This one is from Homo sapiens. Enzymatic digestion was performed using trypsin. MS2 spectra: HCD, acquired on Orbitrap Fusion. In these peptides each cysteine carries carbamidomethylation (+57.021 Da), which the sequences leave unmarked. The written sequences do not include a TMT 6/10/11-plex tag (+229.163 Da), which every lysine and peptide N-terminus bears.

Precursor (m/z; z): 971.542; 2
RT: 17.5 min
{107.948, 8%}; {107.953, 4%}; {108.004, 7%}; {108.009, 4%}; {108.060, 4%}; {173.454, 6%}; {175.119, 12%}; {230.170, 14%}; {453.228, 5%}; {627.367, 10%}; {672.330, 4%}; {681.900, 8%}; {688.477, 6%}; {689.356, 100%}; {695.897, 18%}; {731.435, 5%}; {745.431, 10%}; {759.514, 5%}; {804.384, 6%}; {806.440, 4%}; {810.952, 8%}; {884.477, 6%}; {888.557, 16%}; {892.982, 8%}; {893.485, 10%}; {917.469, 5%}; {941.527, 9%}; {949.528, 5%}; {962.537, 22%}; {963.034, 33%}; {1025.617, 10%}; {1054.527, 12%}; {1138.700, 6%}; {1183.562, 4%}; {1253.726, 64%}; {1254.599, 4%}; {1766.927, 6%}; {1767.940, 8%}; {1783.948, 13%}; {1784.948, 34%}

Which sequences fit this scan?
* TKAEHLDHVMFR - 0.99

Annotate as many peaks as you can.
- y1, 175.12
- tag ion, 230.17
- y3, 453.23
- b7^2, 627.37
- y5-17, 672.33
- b2, 688.48
- y5, 689.36
- b8^2, 695.90
- b9^2, 745.43
- b3, 759.51
- y6, 804.38
- y11^2, 806.44
- b10^2, 810.95
- b4, 888.56
- y7, 917.47
- p-18^2, 962.54
- p-17^2, 963.03
- b5, 1025.62
- y8, 1054.53
- b6, 1138.70
- y9, 1183.56
- b7, 1253.73
- y10, 1254.60

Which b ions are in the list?
b2, b3, b4, b5, b6, b7, b8, b9 and b10.

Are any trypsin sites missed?
Yes, 1; the enzyme did not cut after K2.